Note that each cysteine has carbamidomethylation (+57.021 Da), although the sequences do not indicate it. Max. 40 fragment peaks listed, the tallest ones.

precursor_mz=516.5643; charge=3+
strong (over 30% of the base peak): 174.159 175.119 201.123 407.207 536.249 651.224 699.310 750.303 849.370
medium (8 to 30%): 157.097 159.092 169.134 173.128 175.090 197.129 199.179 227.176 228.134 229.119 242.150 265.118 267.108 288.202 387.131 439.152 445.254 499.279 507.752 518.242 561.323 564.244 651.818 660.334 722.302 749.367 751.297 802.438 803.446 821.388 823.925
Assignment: ADDHPDVVYETMR 0.99
PTMs: none | Elemental formula: C65H98N18O24S | Theoretical neutral mass: 1546.6722 Da | Mass error: -0.7 ppm | Intensity explained: 42% | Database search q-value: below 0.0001 | Neutral mass: 1546.671 Da
Matched peaks: 175.12 = y1; 407.21 = y3; 439.15 = b4; 518.24 = y4-H2O; 536.25 = y4; 699.31 = y5; 750.30 = b7; 849.37 = b8

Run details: organism=Cricetulus griseus. The sample: strain: CHO-K1 (monoclonal antibody producing); material: cells; medium: SFM-II; treatment: 37 °C (no shift). Proteolysis: trypsin. These are HCD spectra acquired on Orbitrap Eclipse.